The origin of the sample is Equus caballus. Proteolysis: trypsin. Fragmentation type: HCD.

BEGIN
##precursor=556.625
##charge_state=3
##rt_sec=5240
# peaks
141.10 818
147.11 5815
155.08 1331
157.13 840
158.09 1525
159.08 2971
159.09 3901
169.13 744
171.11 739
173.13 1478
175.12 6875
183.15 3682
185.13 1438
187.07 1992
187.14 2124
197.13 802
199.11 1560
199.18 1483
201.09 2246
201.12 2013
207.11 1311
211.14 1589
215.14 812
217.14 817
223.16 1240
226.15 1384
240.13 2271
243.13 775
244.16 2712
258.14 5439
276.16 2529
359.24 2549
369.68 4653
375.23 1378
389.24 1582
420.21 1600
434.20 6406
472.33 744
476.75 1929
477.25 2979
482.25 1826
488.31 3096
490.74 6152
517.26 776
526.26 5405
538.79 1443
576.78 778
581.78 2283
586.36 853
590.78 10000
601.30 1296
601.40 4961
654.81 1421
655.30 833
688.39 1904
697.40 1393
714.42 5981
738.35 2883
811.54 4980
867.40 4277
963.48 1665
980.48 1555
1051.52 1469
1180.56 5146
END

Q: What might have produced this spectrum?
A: HSRLEDELAEVLEK
Estimated probability: 99%

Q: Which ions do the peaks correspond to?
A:
b10²⁺ 590.78
b7²⁺ 434.20
b8²⁺ 490.74
y1 147.11
y2-H2O 258.14
b9²⁺ 526.26
b10 1180.56
b6²⁺ 369.68
b7 867.40
b6 738.35
y2 276.16
b10-H2O²⁺ 581.78
AE internal 201.09
y6 688.39
y3 389.24
b8 980.48
b9 1051.52
LA internal 185.13
LA-CO internal 157.13
LE-CO internal 215.14
b9-H2O²⁺ 517.26
LE internal 243.13

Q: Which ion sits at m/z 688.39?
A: m/z 688.39 is y6: the last 6 residues (AEVLEK), charge 1+.

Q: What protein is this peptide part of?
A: Chromogranin-A (CHGA, Q9XS63), residues 96 to 109.